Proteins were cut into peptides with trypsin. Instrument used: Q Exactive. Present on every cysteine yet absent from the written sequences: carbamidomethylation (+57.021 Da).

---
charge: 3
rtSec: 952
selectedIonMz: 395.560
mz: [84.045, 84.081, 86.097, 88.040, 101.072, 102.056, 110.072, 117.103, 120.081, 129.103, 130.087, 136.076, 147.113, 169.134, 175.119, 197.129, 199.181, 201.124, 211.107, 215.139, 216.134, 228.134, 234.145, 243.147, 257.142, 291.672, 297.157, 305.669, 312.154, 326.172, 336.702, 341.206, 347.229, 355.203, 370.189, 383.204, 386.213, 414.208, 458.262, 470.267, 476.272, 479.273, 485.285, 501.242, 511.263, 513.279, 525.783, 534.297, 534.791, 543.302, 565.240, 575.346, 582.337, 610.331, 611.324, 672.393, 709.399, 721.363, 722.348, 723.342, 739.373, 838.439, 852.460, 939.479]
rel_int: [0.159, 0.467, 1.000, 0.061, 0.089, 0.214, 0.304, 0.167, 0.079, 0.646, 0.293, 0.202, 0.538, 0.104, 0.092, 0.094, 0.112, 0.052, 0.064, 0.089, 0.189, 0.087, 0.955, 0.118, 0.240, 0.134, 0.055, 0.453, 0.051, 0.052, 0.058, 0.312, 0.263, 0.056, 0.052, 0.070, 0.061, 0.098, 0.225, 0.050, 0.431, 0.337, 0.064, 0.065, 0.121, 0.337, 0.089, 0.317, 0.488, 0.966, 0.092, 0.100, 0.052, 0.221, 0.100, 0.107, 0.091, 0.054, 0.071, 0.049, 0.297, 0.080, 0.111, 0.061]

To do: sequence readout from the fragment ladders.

For precursor m/z 395.560 and charge 3+: neutral mass 1183.658 Da.

y series, read from the C-terminus, beginning at water plus a proton (19.018):
y1 147.113: +128.095 = K
y2 234.145: +87.032 = S
y3 347.229: +113.084 = L/I
y4 476.272: +129.043 = E
y5 575.346: +99.074 = V
y6 672.393: +97.047 = P
Mass difference, last y ion to MH+: 512.27 = an open gap

b ladder (N-terminus first), start = proton (1.007):
b2 228.134: +227.127 = possibly A + R, or L/I + N, or Q + V
b4 513.279: +285.145 = possibly E + R, or V + W
b5 610.331: +97.052 = P
b6 709.399: +99.068 = V
b7 838.439: +129.040 = E
From the last b ion to the whole peptide (MH+, less water): 328.22 = an open gap

The steps fix [227.127][285.145]PVELSK, where a mass stands for residues that they leave open. L stands for leucine or isoleucine, which have the same mass.

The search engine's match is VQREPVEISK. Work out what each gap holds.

- VQ: calculated 227.127, observed 227.127
- RE: calculated 285.144, observed 285.145
Calculated mass 1183.656 Da; observed 1183.658 Da.

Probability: 99%
Interpreted peaks: 84.045 imm(E-H2O), 84.081 imm(K-NH3), 86.097 imm(L/I), 101.072 imm(Q), 102.056 imm(E), 129.103 y1-H2O, 130.087 y1-NH3, 147.113 y1, 169.134 int. PV-CO, 197.129 int. PV, 201.124 int. IS, 211.107 b2-NH3, 216.134 y2-H2O, 228.134 b2, 234.145 y2, 257.142 b4++, 297.157 b5-NH3++, 305.669 b5++, 326.172 int. EPV, 336.702 y6++, 347.229 y3, 355.203 b6++, 383.204 int. REP, 414.208 int. QRE, 458.262 y4-H2O, 470.267 y8-H2O++, 476.272 y4, 479.273 y8++, 485.285 a4, 511.263 int. QREP, 513.279 b4, 534.297 y9-H2O++, 534.791 y9-NH3++, 543.302 y9++, 575.346 y5, 582.337 a5, 610.331 b5, 672.393 y6, 709.399 b6, 838.439 b7